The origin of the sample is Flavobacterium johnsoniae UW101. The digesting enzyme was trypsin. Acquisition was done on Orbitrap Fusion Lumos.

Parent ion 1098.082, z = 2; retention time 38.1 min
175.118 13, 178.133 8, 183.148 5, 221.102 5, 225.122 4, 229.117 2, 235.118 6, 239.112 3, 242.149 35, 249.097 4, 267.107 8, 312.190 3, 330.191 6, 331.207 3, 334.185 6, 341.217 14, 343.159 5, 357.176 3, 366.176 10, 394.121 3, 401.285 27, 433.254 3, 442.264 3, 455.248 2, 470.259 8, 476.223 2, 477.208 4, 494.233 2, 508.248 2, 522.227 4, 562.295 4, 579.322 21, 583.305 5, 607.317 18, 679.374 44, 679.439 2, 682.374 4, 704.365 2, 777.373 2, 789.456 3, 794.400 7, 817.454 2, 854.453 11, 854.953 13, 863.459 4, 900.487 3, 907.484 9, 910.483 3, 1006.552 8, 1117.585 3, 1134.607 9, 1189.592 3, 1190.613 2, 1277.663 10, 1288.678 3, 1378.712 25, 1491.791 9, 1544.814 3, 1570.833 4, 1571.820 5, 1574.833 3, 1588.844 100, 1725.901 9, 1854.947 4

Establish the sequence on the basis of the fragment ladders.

Charge 2+ and m/z 1098.082 put the neutral mass of the precursor at 2194.149 Da.

Stepping through the y ions from the C-terminus, beginning from water plus a proton (19.018):
y1 175.118: +156.100 = R
y3 401.285: +226.167 = a mass that would fit L/I + L/I
y5 679.374: +278.089 = maybe D + Y, or F + M, or M + M(+15.99); order not shown
y6 794.400: +115.026 = D
y7 907.484: +113.084 = L/I
y8 1006.552: +99.068 = V
y9 1134.607: +128.055 = Q
y10 1277.663: +143.056 = E(+14.02)
y11 1378.712: +101.049 = T
y12 1491.791: +113.079 = L/I
y13 1588.844: +97.053 = P
y14 1725.901: +137.057 = H
y15 1854.947: +129.046 = E
Gap from the last y ion to MH+: 340.21 = a gap of unknown composition

In the b series, reading runs from the N-terminus and begins at a proton (1.007):
b2 242.149: +241.142 = maybe L/I + Q; order not shown
b3 341.217: +99.068 = V
b4 470.259: +129.042 = E
b5 607.317: +137.058 = H
b6 704.365: +97.048 = P
b7 817.454: +113.089 = L/I
b ion 1288.678: +471.224 = a gap of unknown composition

Reading, N- to C-terminus: <gap 241.142>VEHPLTE[Methyl]QVLD<gap 278.089><gap 226.167>R (unresolved stretches are given as masses). Read L as L or I.

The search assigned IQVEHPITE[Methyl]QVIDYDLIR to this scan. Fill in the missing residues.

241.142 = IQ (calculated 241.143)
278.089 = YD (calculated 278.090)
226.167 = LI (calculated 226.168)
Peptide mass: 2194.163 Da (calculated).

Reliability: fairly confident
Assignments: {"y1": 175.118, "b2-NH3": 225.122, "VE internal": 229.117, "HP internal": 235.118, "EH-CO internal": 239.112, "b2": 242.149, "EH-H2O internal": 249.097, "EH internal": 267.107, "PIT internal": 312.190, "b3": 341.217, "QVE internal": 357.176, "VEH internal": 366.176, "DYD internal": 394.121, "y3": 401.285, "a4": 442.264, "PITE[Methyl] internal": 455.248, "b4": 470.259, "QVEH internal": 494.233, "a5": 579.322, "PITE[Methyl]Q internal": 583.305, "b5": 607.317, "y5": 679.374, "PITE[Methyl]QV internal": 682.374, "b6": 704.365, "y6-NH3": 777.373, "a7": 789.456, "y6": 794.400, "b7": 817.454, "y14-H2O^2": 854.453, "y14-NH3^2": 854.953, "y14^2": 863.459, "b8-H2O": 900.487, "y7": 907.484, "y8": 1006.552, "y9-NH3": 1117.585, "y9": 1134.607, "y10": 1277.663, "b11": 1288.678, "y11": 1378.712, "y12": 1491.791, "y13-H2O": 1570.833, "y13-NH3": 1571.820, "y13": 1588.844, "y14": 1725.901, "y15": 1854.947}